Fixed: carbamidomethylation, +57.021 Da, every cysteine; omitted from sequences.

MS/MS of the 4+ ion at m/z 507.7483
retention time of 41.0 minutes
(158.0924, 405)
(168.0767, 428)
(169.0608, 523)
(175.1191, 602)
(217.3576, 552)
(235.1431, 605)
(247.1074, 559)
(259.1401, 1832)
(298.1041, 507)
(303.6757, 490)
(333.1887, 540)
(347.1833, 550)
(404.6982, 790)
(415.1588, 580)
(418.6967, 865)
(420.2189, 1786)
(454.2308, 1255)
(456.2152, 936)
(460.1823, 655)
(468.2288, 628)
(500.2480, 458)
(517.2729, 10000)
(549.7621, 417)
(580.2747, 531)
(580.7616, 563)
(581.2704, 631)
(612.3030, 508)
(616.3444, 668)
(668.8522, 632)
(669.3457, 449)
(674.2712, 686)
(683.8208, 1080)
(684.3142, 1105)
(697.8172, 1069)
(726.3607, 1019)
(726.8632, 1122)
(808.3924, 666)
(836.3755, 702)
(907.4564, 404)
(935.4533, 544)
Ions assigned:
y5 517.2729
y5(2+) 259.1401
y4 420.2189
y13(2+) 13C 726.8632
b12-18(2+) 697.8172
y13(2+) 726.3607
b6-18 674.2712
y6 616.3444
b4-18 460.1823
y12(2+) 668.8522
y1 175.1191
b10-18(2+) 580.7616
y3 333.1887
b2-17 169.0608
y11(2+) 612.3030
b3-17 298.1041
y5-17 500.2480
b2-18 168.0767
a2 158.0924
Plausible peptides: {"QGEYVDLCRGPHVPSTGR": "99%"}
PTMs: only the fixed ones
Molecular formula: C85H134N28O28S
Monoisotopic mass: 2026.9643 Da
Precursor mass error: -0.1 ppm
Intensity explained: 63%
Bond coverage: 8 of 17
Protein's organism: Streptococcus mutans

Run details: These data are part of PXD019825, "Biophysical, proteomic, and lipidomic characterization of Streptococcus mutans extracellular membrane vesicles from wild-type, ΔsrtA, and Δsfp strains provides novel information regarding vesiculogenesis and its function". The sample was prepared from Streptococcus mutans serotype C. Experimental condition: material: cytoplasmic membrane; medium: Terleckyj defined medium; genotype: wild type. Enzyme: trypsin. Spectra from Q Exactive HF.